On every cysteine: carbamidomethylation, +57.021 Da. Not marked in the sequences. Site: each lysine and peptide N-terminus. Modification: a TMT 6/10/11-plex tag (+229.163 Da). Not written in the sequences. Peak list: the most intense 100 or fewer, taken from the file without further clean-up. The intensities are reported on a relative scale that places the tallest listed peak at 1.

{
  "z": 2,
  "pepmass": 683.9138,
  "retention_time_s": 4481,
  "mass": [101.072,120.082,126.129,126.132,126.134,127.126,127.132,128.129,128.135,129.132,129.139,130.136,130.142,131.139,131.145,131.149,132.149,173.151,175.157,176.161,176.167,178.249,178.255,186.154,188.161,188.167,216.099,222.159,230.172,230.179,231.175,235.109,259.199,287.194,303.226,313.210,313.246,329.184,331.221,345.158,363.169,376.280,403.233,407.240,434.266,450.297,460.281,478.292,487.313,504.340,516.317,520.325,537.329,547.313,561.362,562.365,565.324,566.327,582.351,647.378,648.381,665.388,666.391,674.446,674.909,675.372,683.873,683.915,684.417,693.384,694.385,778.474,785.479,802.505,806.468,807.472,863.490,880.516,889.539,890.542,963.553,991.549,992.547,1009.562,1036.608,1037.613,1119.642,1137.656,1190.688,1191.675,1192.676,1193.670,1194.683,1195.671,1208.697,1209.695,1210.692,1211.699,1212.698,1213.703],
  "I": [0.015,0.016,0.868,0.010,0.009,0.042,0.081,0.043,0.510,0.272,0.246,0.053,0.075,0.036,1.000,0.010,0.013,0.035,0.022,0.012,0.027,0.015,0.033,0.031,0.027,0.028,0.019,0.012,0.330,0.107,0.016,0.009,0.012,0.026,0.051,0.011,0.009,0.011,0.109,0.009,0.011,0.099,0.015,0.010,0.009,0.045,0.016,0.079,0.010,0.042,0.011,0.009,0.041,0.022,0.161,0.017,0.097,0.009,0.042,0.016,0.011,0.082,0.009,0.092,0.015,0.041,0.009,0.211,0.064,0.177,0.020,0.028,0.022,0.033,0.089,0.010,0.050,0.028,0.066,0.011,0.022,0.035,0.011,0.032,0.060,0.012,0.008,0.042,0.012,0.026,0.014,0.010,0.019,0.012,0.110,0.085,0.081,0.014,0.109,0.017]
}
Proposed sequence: TFSQLGQK
Probability correct: 99%
PTMs: only the fixed ones
Molecular formula: C56[13C]8H105N13[15N]2O17
Precursor error: +7.9 ppm
Bond coverage: 7 of 7
Organism: Desulfitobacterium hafniense
Observed mass: 1365.813 Da
Order not fixed by the main ion series: none
Peak assignments:
376.280	y1
504.340	y2
561.362	y3
674.446	y4
802.505	y5
889.539	y6
1036.608	y7
331.221	b1
478.292	b2
565.324	b3
693.384	b4
806.468	b5
863.490	b6
991.549	b7
487.313	y2-NH3
785.479	y5-NH3
460.281	b2-H2O
547.313	b3-H2O
675.372	b4-H2O
303.226	a1
450.297	a2
537.329	a3
665.388	a4
778.474	a5
963.553	a7
674.909	precursor-H2O^2
683.915	precursor^2
216.099	int SQ
235.109	int FS
329.184	int SQL
345.158	int FSQ-H2O
363.169	int FSQ
101.072	imm Q
120.082	imm F
230.172	intact tag
126.129	tag reporter
126.132	tag reporter
126.134	tag reporter
127.126	tag reporter
127.132	tag reporter
128.129	tag reporter
128.135	tag reporter
129.132	tag reporter
129.139	tag reporter
130.136	tag reporter
130.142	tag reporter
131.139	tag reporter
131.145	tag reporter
131.149	tag reporter
132.149	tag reporter iso1
231.175	intact tag iso1
562.365	y3 iso1
566.327	b3 iso1
666.391	a4 iso1
684.417	precursor^2 iso1
694.385	b4 iso1
807.472	b5 iso1
890.542	y6 iso1
992.547	b7 iso1
1037.613	y7 iso1

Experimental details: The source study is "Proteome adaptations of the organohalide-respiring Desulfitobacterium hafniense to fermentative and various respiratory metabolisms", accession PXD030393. The sample under study is from Desulfitobacterium hafniense DCB-2. The protease here was trypsin. Acquisition: HCD on Orbitrap Fusion Lumos.